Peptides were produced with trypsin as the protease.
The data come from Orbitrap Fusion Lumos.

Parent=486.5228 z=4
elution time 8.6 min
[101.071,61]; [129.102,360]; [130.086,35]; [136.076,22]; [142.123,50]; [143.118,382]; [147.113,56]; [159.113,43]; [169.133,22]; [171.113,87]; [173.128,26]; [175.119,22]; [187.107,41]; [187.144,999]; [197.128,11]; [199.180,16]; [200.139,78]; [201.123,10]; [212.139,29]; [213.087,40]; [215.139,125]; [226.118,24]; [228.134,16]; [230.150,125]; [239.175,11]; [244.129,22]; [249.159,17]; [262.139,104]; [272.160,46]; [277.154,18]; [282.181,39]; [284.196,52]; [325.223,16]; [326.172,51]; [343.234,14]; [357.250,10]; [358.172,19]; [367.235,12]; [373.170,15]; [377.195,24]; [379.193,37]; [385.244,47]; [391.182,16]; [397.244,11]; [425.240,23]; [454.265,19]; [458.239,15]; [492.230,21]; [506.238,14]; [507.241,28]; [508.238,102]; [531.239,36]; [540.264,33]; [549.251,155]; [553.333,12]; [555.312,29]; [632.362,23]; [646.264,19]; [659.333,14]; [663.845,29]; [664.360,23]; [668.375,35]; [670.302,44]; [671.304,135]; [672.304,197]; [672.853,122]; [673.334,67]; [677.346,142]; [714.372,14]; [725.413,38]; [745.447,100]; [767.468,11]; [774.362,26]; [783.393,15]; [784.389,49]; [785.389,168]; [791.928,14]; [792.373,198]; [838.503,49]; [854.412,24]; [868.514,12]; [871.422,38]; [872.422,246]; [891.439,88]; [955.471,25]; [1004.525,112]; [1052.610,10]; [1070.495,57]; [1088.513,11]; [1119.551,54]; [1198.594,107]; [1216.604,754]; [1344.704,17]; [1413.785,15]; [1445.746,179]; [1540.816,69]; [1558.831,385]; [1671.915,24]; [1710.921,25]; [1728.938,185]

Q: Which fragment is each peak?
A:
147.113,y1 +K
262.139,y2 +D
391.182,y3 +E
492.230,y4 +T
549.251,y5 +G
677.346,y6 +K
792.373,y7 +D
891.439,y8 +V
1004.525,y9 +L
1119.551,y10 +D
1216.604,y11 +P
1344.704,y12 +K
672.853,y12++
1445.746,y13 +T
1558.831,y14 +L
1671.915,y15 +I
1728.938,y16 +G
215.139,b2 +TI
272.160,b3 +G
385.244,b4 +I
129.102,y1-H2O
130.086,y1-NH3
244.129,y2-H2O
373.170,y3-H2O
531.239,y5-H2O
659.333,y6-H2O
774.362,y7-H2O
1198.594,y11-H2O
663.845,y12-H2O++
714.372,y13-H2O++
1540.816,y14-H2O
1710.921,y16-H2O
197.128,b2-H2O
367.235,b4-H2O
187.144,a2
357.250,a4
143.118,int(IG-CO)
171.113,int(IG)
212.139,int(TK-H2O)
213.087,int(PD)
230.150,int(TK)
284.196,int(IGI)
325.223,int(LTK-H2O)
326.172,int(PDL)
343.234,int(LTK)
425.240,int(PDLV)
454.265,int(KPDL)
540.264,int(PDLVD)

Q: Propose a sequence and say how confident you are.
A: TIGILTKPDLVDKGTEDK, probability 99%